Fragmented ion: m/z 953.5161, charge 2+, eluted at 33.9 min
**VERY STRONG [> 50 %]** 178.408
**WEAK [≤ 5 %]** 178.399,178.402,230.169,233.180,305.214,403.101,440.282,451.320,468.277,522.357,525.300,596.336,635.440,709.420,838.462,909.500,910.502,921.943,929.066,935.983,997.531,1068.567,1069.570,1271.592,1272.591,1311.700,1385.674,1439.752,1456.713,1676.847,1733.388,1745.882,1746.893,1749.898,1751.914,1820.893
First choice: [+304.2071]-YGALEASC[+57.0215]DLAK[+304.2071]
Estimated probability: 99%
Mods: a TMTpro tag on the N-terminus, carbamidomethylation on C8 and a TMTpro tag on K12; Precursor error: +0.7 ppm; Share of listed intensity explained: 19%; Termini: one end was not made by the enzyme; Stretches of unproven order: C8-D9
Assignments: y1 (451.320), y2 (522.357), y3 (635.440), y5 (910.502), y6 (997.531), y7 (1068.567), b1 (468.277), b2 (525.300), b3 (596.336), b4 (709.420), b5 (838.462), b6 (909.500), b9 (1271.592), a1 (440.282), intact tag (305.214)

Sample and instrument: The sample comes from Homo sapiens. Digestion was done with trypsin. Precursors were fragmented using HCD; instrument: Orbitrap Fusion Lumos.